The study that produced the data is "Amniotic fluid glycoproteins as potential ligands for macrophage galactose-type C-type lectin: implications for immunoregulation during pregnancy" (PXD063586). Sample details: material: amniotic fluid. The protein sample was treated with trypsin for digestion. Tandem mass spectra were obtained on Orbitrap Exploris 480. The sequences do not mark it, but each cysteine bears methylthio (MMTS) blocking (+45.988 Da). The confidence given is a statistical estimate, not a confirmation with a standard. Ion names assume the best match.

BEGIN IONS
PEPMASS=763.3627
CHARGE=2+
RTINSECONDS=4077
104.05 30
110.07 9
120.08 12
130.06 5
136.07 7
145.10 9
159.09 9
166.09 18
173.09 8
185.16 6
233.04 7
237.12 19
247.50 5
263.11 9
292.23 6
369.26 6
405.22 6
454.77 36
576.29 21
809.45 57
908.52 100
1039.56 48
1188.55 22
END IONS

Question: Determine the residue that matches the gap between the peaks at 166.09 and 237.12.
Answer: Gap: 71.03 | Match: alanine (A) | Residue mass: 71.04

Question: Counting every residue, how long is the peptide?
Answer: Number of residues: 13.

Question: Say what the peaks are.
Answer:
m/z 166.09: y_1 +F
m/z 237.12: y_2 +A
m/z 369.26: b_3 +LVR
m/z 809.45: b_7
m/z 405.22: b_7^2
m/z 908.52: b_8 +V
m/z 454.77: b_8^2
m/z 1039.56: b_9 +M
m/z 1188.55: b_10 +C
m/z 185.16: a_2
m/z 145.10: TA-28 internal
m/z 173.09: TA internal
m/z 104.05: immonium M
m/z 120.08: immonium F

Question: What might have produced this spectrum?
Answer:
  LVRPEVDVMCTAF (confident)

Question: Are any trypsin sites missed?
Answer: Count: 0.